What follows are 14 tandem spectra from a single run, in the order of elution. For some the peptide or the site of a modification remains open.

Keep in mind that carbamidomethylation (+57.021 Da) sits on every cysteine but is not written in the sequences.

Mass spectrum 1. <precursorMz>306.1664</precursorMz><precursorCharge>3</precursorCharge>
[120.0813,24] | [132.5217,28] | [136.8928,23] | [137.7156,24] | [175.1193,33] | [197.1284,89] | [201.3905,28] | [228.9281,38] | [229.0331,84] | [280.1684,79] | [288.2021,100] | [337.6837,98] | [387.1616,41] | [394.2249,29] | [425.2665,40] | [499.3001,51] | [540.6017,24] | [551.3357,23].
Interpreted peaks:
175.12 y_1
288.20 y_2
280.17 y_4^2
337.68 y_5^2
394.22 y_6^2
387.16 DRD internal
Proposed sequence: ELDRDLR
Certainty: confident, 99%
Formula: C37H65N13O14; Monoisotopic mass: 915.4774 Da

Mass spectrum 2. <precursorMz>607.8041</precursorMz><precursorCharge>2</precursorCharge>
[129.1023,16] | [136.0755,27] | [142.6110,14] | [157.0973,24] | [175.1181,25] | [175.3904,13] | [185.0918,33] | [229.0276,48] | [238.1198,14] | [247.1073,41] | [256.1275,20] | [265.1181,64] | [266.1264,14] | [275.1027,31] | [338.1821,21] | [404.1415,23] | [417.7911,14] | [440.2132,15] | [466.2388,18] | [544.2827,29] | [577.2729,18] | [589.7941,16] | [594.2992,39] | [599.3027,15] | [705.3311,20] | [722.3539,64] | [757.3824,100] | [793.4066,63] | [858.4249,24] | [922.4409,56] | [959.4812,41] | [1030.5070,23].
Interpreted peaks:
175.12 y_1
757.38 y_7
858.42 y_8
959.48 y_9
1030.51 y_10
185.09 b_2
256.13 b_3
238.12 b_3-H2O
440.21 b_5-H2O
157.10 a_2
Proposed sequence: SPATTPDTTPAR
Certainty: fairly confident, 90%
Formula: C50H83N15O20; Monoisotopic mass: 1213.5939 Da

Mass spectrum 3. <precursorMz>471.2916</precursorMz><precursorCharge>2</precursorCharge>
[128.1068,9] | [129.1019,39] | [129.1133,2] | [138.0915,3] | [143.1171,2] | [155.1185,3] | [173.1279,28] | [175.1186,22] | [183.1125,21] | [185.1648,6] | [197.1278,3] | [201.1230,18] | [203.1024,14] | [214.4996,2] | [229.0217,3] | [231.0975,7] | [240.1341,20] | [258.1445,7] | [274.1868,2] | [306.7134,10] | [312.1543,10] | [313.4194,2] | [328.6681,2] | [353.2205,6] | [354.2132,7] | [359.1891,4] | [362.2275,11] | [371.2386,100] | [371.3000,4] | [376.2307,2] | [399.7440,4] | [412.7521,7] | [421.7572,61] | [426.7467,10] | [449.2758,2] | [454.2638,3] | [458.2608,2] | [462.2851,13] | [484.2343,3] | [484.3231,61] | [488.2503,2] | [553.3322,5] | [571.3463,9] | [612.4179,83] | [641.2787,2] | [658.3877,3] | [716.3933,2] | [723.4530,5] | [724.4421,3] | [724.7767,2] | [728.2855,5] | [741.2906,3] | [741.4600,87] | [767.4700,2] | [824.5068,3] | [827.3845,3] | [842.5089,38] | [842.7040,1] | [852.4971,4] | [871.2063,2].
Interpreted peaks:
175.12 y_1
274.19 y_2
371.24 y_3
484.32 y_4
612.42 y_5
306.71 y_5^2
741.46 y_6
842.51 y_7
421.76 y_7^2
201.12 b_2
458.26 b_4
571.35 b_5
767.47 b_7
354.21 y_3-NH3
723.45 y_6-H2O
362.23 y_6-H2O^2
412.75 y_7-H2O^2
183.11 b_2-H2O
312.15 b_3-H2O
553.33 b_5-H2O
173.13 a_2
462.29 p-H2O^2
197.13 PV internal
203.10 TE-CO internal
231.10 TE internal
240.13 EK-H2O internal
258.14 EK internal
359.19 TEK internal
129.11 R immonium
Proposed sequence: VTEKIPVR
Certainty: confident, 99%
Formula: C42H76N12O12; Monoisotopic mass: 940.5706 Da

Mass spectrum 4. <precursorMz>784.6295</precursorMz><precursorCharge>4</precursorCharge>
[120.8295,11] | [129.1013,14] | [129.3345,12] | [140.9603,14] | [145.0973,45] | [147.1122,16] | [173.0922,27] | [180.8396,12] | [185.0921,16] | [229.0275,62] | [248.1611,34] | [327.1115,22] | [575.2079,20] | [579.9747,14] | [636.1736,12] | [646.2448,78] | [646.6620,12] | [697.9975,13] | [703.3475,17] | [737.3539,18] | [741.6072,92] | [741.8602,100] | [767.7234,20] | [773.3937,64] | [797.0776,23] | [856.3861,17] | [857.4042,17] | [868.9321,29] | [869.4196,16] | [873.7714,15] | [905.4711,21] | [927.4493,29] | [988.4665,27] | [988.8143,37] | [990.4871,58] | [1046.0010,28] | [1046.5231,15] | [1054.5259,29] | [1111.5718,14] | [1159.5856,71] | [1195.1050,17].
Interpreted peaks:
147.11 y_1
248.16 y_2
905.47 y_8
868.93 y_15^2
990.49 y_18^2
1054.53 y_19^2
703.35 y_19^3
1159.59 y_21^2
773.39 y_21^3
1195.11 y_22^2
797.08 y_22^3
873.77 y_24^3
988.47 y_27^3
741.61 y_27^4
173.09 b_2
129.10 y_1-H2O
1046.00 y_19-NH3^2
145.10 a_2
185.09 PS internal
575.21 PSCTE internal
646.24 PSCTEA internal
741.86 y_27^4 13C
Proposed sequence: TAPSCTEAPLQGSVTKEESEKEQTAVETK
Certainty: fairly confident, 90%
Formula: C129H215N35O53S; Monoisotopic mass: 3134.4925 Da

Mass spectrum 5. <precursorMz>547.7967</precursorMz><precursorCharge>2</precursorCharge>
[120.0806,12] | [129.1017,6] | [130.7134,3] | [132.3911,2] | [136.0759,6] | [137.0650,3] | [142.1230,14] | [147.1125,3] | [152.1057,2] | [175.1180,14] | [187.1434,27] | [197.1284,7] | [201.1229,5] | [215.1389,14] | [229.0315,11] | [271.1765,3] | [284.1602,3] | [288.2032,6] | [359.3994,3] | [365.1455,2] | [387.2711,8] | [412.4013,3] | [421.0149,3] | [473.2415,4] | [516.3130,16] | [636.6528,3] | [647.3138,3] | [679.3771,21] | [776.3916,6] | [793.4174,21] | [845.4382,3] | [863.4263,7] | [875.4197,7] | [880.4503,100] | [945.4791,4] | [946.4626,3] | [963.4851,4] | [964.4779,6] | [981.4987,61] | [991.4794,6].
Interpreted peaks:
175.12 y_1
288.20 y_2
387.27 y_3
516.31 y_4
679.38 y_5
793.42 y_6
880.45 y_7
981.50 y_8
215.14 b_2
271.18 y_2-NH3
776.39 y_6-NH3
863.43 y_7-NH3
963.49 y_8-H2O
964.48 y_8-NH3
197.13 b_2-H2O
284.16 b_3-H2O
187.14 a_2
365.15 SNY internal
136.08 Y immonium
Proposed sequence: ITSNYEVIR
Certainty: confident, 99%
Formula: C48H79N13O16; Monoisotopic mass: 1093.5768 Da

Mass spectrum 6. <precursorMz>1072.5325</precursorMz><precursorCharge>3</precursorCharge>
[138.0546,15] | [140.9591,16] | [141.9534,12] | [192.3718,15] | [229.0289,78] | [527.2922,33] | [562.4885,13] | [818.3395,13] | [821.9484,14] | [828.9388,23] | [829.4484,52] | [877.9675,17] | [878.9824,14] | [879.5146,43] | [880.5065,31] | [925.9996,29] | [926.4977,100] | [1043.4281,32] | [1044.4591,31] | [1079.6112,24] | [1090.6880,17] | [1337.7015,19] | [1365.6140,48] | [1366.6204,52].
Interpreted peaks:
527.29 y_5
879.51 y_9
828.94 y_16^2
926.00 y_18^2
818.34 b_7
1043.43 b_10
1365.61 b_13
1366.62 b_13 13C
Proposed sequence: YSEATEHPGAPPQPPPPQQQAQPALAPPSAR
Certainty: tentative, 60%

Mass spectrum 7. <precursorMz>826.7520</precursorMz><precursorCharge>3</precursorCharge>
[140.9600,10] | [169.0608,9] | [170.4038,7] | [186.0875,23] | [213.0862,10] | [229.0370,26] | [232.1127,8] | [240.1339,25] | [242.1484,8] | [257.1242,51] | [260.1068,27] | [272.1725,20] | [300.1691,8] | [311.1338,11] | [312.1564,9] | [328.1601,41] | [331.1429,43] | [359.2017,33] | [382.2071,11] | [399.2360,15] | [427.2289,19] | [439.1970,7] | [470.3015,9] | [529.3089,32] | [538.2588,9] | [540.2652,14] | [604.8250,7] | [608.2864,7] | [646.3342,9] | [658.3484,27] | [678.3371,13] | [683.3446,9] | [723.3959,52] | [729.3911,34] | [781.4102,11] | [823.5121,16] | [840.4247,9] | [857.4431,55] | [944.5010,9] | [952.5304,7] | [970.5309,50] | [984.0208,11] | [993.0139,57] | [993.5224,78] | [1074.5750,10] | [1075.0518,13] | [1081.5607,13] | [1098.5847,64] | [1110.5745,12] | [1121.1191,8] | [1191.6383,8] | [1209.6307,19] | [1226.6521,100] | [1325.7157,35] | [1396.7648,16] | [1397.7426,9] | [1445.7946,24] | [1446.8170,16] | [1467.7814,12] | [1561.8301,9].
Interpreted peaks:
470.30 y_4
823.51 y_7
1445.79 y_13
723.40 y_13^2
944.50 y_17^2
993.01 y_18^2
260.11 b_2
331.14 b_3
984.02 y_18-H2O^2
232.11 a_2
312.16 PDV internal
540.27 PDVID internal
993.52 y_18^2 13C
Proposed sequence: VCAYPDVIDPSAHETPKQPVVR
Certainty: fairly confident, 90%
Formula: C109H172N30O34S; Monoisotopic mass: 2477.2373 Da
Likely interfering peptide: GQAAVQQLQAEGLSPR (2+, m/z 826.94): b_2 186.09, b_3 257.12, y_2 272.17, b_4 328.16, y_3 359.20, b_5 427.23, y_5 529.31, y_6 658.35, b_7 683.34, y_7 729.39, y_8 857.44, y_9 970.53, y_10 1098.58, y_11 1226.65, y_12 1325.72, y_14 1467.78

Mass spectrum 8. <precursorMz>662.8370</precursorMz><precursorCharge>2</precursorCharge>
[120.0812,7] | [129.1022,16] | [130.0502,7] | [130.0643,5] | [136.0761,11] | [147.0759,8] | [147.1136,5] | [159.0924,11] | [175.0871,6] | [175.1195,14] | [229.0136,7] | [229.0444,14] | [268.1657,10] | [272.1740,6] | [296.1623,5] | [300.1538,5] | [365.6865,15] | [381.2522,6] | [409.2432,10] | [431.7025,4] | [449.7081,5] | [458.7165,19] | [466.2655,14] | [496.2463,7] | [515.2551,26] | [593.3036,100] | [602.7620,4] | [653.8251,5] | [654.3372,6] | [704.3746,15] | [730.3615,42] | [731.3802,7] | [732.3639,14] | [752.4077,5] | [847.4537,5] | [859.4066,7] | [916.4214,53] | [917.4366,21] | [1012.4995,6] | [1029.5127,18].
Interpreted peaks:
175.12 y_1
496.25 y_4
593.30 y_5
730.36 y_6
365.69 y_6^2
859.41 y_7
916.42 y_8
458.72 y_8^2
1029.51 y_9
515.26 y_9^2
296.16 b_3
409.24 b_4
466.27 b_5
732.36 b_7
449.71 y_8-H2O^2
1012.50 y_9-NH3
268.17 a_3
381.25 a_4
704.37 a_7
653.83 p-H2O^2
300.15 LGE internal
120.08 F immonium
Proposed sequence: (pyro)-QAILGEHPSSFR
Certainty: confident, 99%
Formula: C59H89N17O18; Monoisotopic mass: 1323.6571 Da

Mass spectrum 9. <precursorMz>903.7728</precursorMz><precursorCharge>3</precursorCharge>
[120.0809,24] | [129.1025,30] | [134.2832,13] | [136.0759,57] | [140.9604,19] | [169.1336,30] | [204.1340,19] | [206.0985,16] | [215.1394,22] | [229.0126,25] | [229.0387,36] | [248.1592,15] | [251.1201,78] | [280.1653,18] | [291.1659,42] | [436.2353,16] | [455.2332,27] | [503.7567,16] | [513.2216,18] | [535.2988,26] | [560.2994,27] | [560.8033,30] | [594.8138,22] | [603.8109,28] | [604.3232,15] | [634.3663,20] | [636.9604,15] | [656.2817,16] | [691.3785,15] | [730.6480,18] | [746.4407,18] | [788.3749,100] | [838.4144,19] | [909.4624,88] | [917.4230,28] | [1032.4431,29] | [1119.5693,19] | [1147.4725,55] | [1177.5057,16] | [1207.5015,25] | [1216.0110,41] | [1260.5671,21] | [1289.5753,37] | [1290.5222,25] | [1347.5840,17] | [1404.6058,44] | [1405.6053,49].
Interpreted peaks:
248.16 y_2
788.37 y_8
917.42 y_9
1032.44 y_10
1147.47 y_11
1260.57 y_12
1347.58 y_13
1404.61 y_14
436.24 b_4
535.30 b_5
634.37 b_6
691.38 b_7
838.41 b_8
909.46 b_9
455.23 b_9^2
503.76 b_10^2
560.30 b_11^2
603.81 b_12^2
129.10 y_1-H2O
594.81 b_12-H2O^2
560.80 b_11^2 13C
1405.61 y_14 13C
Proposed sequence: LGQHVVGM(ox)APLSVGSLDDEPGGEAETK
Certainty: confident, 99%
Formula: C114H185N31O43S; Monoisotopic mass: 2708.2963 Da

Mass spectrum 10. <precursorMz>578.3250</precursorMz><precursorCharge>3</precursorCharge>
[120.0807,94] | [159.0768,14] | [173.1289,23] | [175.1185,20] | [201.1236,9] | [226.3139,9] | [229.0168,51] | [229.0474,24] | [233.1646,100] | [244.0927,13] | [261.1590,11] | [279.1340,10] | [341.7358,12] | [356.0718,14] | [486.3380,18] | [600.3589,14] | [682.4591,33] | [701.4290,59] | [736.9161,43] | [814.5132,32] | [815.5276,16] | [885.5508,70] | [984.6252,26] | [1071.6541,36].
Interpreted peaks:
175.12 y_1
701.43 y_6
814.51 y_7
885.55 y_8
984.63 y_9
1071.65 y_10
600.36 y_11^2
261.16 b_2
233.16 a_2
159.08 SA internal
173.13 IS-CO internal
201.12 IS internal
244.09 DQ internal
120.08 F immonium
Proposed sequence: FISADQSVALGELVKR
Certainty: confident, 99%
Formula: C77H129N21O24; Monoisotopic mass: 1731.9519 Da

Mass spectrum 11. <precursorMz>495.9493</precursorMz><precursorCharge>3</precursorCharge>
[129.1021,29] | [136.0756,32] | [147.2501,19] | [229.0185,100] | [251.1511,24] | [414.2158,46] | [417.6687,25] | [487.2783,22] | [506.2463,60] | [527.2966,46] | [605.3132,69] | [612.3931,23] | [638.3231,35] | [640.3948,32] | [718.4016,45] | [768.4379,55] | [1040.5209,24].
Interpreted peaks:
506.25 y_4
605.31 y_5
718.40 y_6
414.22 b_3
527.30 b_4
768.44 b_6
129.10 y_1-H2O
251.15 LH internal
136.08 Y immonium
Proposed sequence: YLHLLQIVETEK
Certainty: fairly confident, 90%
Formula: C69H112N16O20; Monoisotopic mass: 1484.8239 Da

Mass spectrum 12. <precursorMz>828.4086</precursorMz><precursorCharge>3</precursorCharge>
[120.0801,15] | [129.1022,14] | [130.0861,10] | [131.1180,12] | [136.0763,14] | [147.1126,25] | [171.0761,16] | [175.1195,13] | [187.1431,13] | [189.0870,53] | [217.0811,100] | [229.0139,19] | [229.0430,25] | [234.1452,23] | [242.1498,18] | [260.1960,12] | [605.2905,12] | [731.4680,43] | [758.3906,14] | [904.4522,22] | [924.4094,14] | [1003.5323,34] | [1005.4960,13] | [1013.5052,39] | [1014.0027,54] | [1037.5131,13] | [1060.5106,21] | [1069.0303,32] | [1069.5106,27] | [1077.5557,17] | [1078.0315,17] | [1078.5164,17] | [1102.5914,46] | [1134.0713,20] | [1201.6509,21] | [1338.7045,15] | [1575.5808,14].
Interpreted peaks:
147.11 y_1
260.20 y_2
187.14 y_3^2
904.45 y_8
1003.53 y_9
1102.59 y_10
1201.65 y_11
1338.70 y_12
1013.51 y_18^2
1134.07 y_20^2
217.08 b_2
129.10 y_1-H2O
130.09 y_1-NH3
189.09 a_2
242.15 LQ internal
1014.00 y_18^2 13C
Proposed sequence: SELQDEENSLHVVVNCGEALLK
Certainty: fairly confident, 90%
Formula: C104H171N29O39S; Monoisotopic mass: 2482.2010 Da

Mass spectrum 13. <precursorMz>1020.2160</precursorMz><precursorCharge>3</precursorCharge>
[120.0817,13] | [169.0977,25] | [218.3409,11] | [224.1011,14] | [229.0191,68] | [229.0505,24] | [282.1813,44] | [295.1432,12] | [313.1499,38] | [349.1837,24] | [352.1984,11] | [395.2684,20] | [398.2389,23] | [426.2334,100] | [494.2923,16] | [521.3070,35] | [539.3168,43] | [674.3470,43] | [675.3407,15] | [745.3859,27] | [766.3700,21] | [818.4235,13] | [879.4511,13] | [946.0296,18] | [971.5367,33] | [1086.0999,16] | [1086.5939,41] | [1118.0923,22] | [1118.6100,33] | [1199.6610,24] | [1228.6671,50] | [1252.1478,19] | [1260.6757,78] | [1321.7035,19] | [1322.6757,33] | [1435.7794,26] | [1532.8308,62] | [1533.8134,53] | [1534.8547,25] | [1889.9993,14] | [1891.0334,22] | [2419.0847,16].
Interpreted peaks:
349.18 y_3
674.35 y_6
745.39 y_7
971.54 y_9
1086.59 y_10
1199.66 y_11
1435.78 y_13
1532.83 y_14
1118.09 y_20^2
1260.68 y_23^2
313.15 b_4
426.23 b_5
539.32 b_6
1086.10 y_20-CH4SO^2
1228.67 y_23-CH4SO^2
1252.15 y_23-NH3^2
224.10 b_3-H2O
295.14 b_4-H2O
521.31 b_6-H2O
398.24 a_5
169.10 PA internal
282.18 PAL internal
120.08 F immonium
Proposed sequence: GSPALLPSTPTM(ox)PLFPHVLDLLAPLDSSR
Certainty: fairly confident, 90%
Formula: C139H224N34O41S; Monoisotopic mass: 3057.6209 Da

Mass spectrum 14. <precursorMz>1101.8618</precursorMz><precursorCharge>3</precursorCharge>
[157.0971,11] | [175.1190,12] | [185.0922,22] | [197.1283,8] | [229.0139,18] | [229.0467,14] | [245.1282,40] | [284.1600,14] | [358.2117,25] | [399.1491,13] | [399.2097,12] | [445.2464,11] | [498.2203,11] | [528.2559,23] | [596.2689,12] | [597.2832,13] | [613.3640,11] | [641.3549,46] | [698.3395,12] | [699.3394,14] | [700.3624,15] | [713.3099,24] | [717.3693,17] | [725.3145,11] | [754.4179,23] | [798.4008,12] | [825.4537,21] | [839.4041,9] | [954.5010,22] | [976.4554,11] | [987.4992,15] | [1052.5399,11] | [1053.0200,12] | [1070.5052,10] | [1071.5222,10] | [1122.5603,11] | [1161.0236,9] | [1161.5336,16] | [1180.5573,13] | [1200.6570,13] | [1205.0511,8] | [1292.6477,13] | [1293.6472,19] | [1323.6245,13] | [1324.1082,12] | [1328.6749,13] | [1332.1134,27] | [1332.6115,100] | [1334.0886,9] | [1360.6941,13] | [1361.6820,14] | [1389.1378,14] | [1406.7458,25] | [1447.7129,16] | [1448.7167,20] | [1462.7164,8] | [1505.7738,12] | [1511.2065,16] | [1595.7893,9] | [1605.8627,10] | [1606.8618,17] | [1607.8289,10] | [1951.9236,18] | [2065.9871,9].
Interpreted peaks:
175.12 y_1
399.21 y_3
528.26 y_4
754.42 y_6
825.45 y_7
954.50 y_8
1200.66 y_10
1360.69 y_11
1447.71 y_12
1161.02 y_21^2
1332.11 y_25^2
185.09 b_2
284.16 b_3
641.35 b_6
157.10 a_2
358.21 PFL internal
1161.53 y_21^2 13C
1448.72 y_12 13C
Proposed sequence: SPVPFLPGTSPSADGPDSFSCVFEAILESHR
Certainty: fairly confident, 90%
Formula: C147H219N37O48S; Monoisotopic mass: 3302.5554 Da
Likely interfering peptide: VPEGDVTVILNNLLEGYDNK (2+, m/z 1101.57): b_2 197.13, b_5 498.22, y_5 596.27, b_7 698.34, y_6 725.31, y_11 1292.65, b_15 1606.86

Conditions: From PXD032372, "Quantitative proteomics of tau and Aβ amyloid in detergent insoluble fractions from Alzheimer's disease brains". Taxon: Homo sapiens. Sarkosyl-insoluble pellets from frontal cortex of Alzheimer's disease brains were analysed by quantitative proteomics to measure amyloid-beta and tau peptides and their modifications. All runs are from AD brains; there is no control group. Sample conditions: material: frontal cortex; clinical group: Alzheimer's disease. Protease: trypsin. The peptide ions were fragmented by HCD; the mass spectrometer was Orbitrap Eclipse.